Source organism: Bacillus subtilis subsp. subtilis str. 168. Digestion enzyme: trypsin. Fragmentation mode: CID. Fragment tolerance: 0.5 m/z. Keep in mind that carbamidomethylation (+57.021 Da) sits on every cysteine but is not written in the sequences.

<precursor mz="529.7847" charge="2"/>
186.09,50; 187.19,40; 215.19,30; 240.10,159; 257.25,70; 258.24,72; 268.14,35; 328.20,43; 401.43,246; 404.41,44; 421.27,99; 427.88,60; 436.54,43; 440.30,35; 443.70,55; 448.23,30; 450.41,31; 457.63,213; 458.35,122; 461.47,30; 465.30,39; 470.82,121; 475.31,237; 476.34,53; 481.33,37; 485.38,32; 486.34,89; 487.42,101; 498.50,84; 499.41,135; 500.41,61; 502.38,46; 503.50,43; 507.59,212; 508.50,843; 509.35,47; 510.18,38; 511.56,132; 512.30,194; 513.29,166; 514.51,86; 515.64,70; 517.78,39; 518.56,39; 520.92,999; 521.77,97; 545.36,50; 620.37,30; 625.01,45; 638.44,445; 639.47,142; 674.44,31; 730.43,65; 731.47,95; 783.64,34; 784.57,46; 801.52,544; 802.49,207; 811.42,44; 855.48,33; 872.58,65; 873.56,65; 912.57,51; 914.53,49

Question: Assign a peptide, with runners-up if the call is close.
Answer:
1) (+43.01)-TIYYARTK (strong)

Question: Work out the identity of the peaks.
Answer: 240.10 (b2-H2O) | 258.24 (b2) | 401.43 (y6++) | 404.41 (y3) | 421.27 (b3) | 475.31 (y4) | 476.34 (y4 isotope) | 520.92 (prec-H2O++) | 620.37 (y5-H2O) | 638.44 (y5) | 639.47 (y5 isotope) | 801.52 (y6) | 802.49 (y6 isotope) | 811.42 (b6) | 912.57 (b7) | 914.53 (y7)

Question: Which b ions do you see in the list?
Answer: b2, b3, b6 and b7.

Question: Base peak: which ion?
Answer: mz=520.92; ion=prec-H2O++; description=the whole peptide after loss of water